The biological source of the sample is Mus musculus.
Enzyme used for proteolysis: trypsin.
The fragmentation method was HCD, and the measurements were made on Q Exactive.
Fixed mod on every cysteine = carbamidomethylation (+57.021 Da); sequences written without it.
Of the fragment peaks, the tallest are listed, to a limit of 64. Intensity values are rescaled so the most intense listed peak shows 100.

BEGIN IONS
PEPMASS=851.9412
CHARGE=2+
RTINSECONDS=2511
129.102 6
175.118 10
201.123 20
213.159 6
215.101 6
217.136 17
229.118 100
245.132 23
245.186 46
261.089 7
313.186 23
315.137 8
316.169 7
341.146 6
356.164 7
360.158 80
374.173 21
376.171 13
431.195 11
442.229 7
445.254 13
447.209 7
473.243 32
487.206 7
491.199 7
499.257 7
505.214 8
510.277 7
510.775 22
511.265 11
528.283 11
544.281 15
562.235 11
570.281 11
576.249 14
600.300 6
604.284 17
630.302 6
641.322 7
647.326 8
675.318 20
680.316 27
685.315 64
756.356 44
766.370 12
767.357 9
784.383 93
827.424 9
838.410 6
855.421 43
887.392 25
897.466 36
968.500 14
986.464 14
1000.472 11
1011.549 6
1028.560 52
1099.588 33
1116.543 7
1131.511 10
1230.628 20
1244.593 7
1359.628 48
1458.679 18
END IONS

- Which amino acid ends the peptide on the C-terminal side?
  Leucine or isoleucine, written L/I.

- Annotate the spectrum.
  245.186: y2
1028.560: y9
1099.588: y10
1230.628: y11
229.118: b2
360.158: b3
473.243: b4
604.284: b5
675.318: b6
1116.543: b10
1244.593: b11
1359.628: b12
680.316: b12^2
1458.679: b13
1011.549: y9-NH3
201.123: a2
647.326: a6
213.159: int VL
215.101: int DV
217.136: int ML-CO
245.132: int ML
261.089: int EM
313.186: int PSK
316.169: int LMA
356.164: int EML-H2O
374.173: int EML
376.171: int MLM
442.229: int PSKE
447.209: int MLMA
505.214: int EMLM
685.315: int PSKEQD

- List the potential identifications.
  VEMLMAPSKEQDVLL (very strong)